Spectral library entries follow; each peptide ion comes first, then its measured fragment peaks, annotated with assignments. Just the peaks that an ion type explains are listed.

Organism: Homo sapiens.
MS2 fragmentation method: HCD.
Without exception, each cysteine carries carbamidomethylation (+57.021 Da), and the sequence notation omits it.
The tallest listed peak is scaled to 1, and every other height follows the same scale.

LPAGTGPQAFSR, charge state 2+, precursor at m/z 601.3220
    101.0712  0.09 <imm. Q>
    120.0810  0.15 <imm. F>
    141.1022  0.55 <int(PA-28)>
    169.0973  0.36 <int(PA)>
    175.1190  0.33 <y1>
    183.1493  0.33 <a2>
    211.1441  0.30 <b2>
    226.1187  0.33 <int(PQ)>
    262.1507  0.10 <y2>
    327.1664  0.11 <int(PAGT)>
    409.2173  0.12 <y3>
    535.7729  0.09 <y11-18^2>
    544.7780  0.25 <y11^2>
    705.3674  0.40 <y6>
    762.3886  0.66 <y7>
    863.4378  0.27 <y8>
    902.4467  0.10 <y9-18>
    903.4274  0.10 <y9-17>
    920.4584  0.99 <y9>
    974.4755  0.09 <y10-17>
    991.4959  1.00 <y10>
    1088.5419  0.22 <y11>
Confidence: near certain, 99%

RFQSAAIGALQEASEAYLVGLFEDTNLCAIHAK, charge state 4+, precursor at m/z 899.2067
    101.0715  0.11 <imm. Q>
    120.0811  0.26 <imm. F>
    136.0757  0.20 <imm. Y>
    199.0714  0.07 <int(SE-18)>
    209.1034  0.12 <int(HA)>
    217.0819  0.10 <int(SE)>
    218.1498  0.08 <y2>
    235.1076  0.11 <int(AY)>
    242.1497  0.31 <int(LQ)>
    249.1595  0.08 <int(YL-28)>
    258.1084  0.19 <int(QE)>
    270.1082  0.11 <int(EAS-18)>
    270.1808  0.08 <int(LVG)>
    277.1549  0.08 <int(YL)>
    288.1187  0.21 <int(EAS)>
    348.1915  0.11 <int(AYL)>
    355.2080  0.28 <y3>
    416.2264  0.26 <b8^2>
    451.7452  0.13 <b9^2>
    468.2936  0.08 <y4>
    539.3315  0.08 <y5>
    590.3031  0.14 <b5>
    633.3470  0.11 <a6>
    636.8378  0.09 <b12^2>
    661.3406  0.55 <b6>
    699.3611  0.16 <y6>
    746.4351  0.17 <a7>
    774.4248  0.30 <b7>
    831.4464  0.49 <b8>
    874.4916  0.33 <a9>
    902.4835  1.00 <b9>
    987.5745  0.23 <a10>
    1015.5690  0.31 <b10>
    1027.5347  0.11 <y9>
    1142.5623  0.11 <y10>
    1271.6086  0.12 <y11>
    1418.6722  0.16 <y12>
    1588.7789  0.17 <y14>
Confidence: near certain, 99%

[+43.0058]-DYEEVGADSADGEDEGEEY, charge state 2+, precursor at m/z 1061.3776
    102.0551  0.08 <imm. E>
    136.0756  0.62 <imm. Y>
    182.0812  0.23 <y1>
    187.0714  0.23 <int(AD)>
    241.0823  0.07 <int(EE-18)>
    245.0766  0.07 <int(ED)>
    259.0923  0.39 <int(EE)>
    293.1130  0.99 <y2-18>
    311.1230  0.15 <y2>
    316.1141  0.19 <int(EGE)>
    322.1031  0.44 <b2>
    358.1615  0.07 <int(EEV)>
    422.1556  0.40 <y3-18>
    431.1409  0.09 <int(GEDE)>
    433.1355  0.13 <b3-18>
    451.1459  0.82 <b3>
    562.1766  0.09 <b4-18>
    580.1888  1.00 <b4>
    679.2577  0.30 <b5>
    736.2796  0.24 <b6>
    927.3169  0.07 <y8>
    1042.3447  0.07 <y9>
    1443.5072  0.13 <y14>
Confidence: near certain, 99%

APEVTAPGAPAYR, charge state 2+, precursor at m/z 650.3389
    141.1019  0.19 <a2>
    169.0970  0.28 <b2>
    175.1185  0.06 <y1>
    199.1084  0.03 <int(PE-28)>
    227.1021  0.24 <int(PE)>
    229.1184  0.05 <int(EV)>
    240.1345  0.10 <int(APA)>
    280.1290  0.07 <b3-18>
    298.1395  0.32 <b3>
    326.1702  0.17 <int(PEV)>
    366.1943  0.05 <y7^2>
    369.2136  0.12 <a4>
    397.2078  0.13 <b4>
    480.2432  0.11 <b5-18>
    498.2552  0.10 <b5>
    506.2703  0.07 <y4>
    541.2999  0.03 <a6>
    551.2820  0.08 <b6-18>
    569.2914  0.07 <b6>
    614.8172  0.05 <y12^2>
    634.3274  0.04 <y6>
    731.3829  1.00 <y7>
    802.4191  0.29 <y8>
    903.4670  0.54 <y9>
    1002.5362  0.15 <y10>
    1131.5714  0.10 <y11>
Confidence: near certain, 99%